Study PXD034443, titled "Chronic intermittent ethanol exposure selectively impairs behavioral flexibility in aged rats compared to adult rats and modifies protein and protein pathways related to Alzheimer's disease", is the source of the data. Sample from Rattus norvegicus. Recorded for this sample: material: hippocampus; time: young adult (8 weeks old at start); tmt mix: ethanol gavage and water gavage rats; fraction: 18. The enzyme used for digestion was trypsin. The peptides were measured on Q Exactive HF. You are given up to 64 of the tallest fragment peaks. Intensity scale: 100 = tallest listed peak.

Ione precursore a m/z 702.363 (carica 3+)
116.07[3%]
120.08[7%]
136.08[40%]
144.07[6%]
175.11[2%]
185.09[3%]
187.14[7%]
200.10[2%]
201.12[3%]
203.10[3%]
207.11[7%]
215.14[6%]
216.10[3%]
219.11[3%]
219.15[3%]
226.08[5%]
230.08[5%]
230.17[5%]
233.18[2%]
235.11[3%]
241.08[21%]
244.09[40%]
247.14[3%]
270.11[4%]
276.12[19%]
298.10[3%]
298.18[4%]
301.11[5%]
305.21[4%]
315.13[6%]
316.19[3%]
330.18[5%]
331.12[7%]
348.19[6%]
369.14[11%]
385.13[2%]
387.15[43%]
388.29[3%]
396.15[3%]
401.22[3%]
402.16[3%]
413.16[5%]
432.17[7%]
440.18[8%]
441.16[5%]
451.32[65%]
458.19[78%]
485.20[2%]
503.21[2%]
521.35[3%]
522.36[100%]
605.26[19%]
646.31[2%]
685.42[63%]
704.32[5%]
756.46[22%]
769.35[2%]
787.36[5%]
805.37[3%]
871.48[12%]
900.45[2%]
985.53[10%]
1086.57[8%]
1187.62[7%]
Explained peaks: [(116.07, "a1"), (120.08, "Imm-F"), (136.08, "Imm-Y"), (144.07, "b1"), (175.11, "int TT-CO"), (185.09, "int TT-H2O"), (187.14, "int TL-CO"), (200.10, "int QA"), (201.12, "int VT"), (203.10, "int TT"), (207.11, "int AY-CO"), (215.14, "int TL"), (216.10, "int TN"), (219.11, "int AF"), (219.15, "int FV-CO"), (230.08, "int ND"), (235.11, "int AY"), (241.08, "b2-H2O"), (244.09, "int DQ"), (247.14, "int FV"), (298.18, "int TLT-H2O"), (301.11, "int NDA"), (305.21, "whole tag"), (315.13, "int DQA"), (316.19, "int TLT"), (330.18, "int FVT-H2O"), (331.12, "int TND"), (348.19, "int FVT"), (369.14, "b3-H2O"), (387.15, "b3"), (402.16, "int TNDA"), (432.17, "int TTND"), (440.18, "b4-H2O"), (441.16, "b4-NH3"), (451.32, "y1"), (458.19, "b4"), (522.36, "y2"), (605.26, "b5"), (685.42, "y3"), (704.32, "b6"), (756.46, "y4"), (787.36, "b7-H2O"), (805.37, "b7"), (871.48, "y5"), (900.45, "b8-H2O"), (985.53, "y6"), (1086.57, "y7"), (1187.62, "y8")]
Suggested sequence: [+42.0106]-TDQAFVTLTTNDAYAK[+304.2071]
Reliability: 0.99
Molecular formula: C87[13C]7H146N20[15N]2O32
Intensity explained: 92%
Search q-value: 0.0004
Protein's organism: Rattus norvegicus
Precursor neutral mass: 2104.067 Da
Order not shown by the fragments: D2-Q3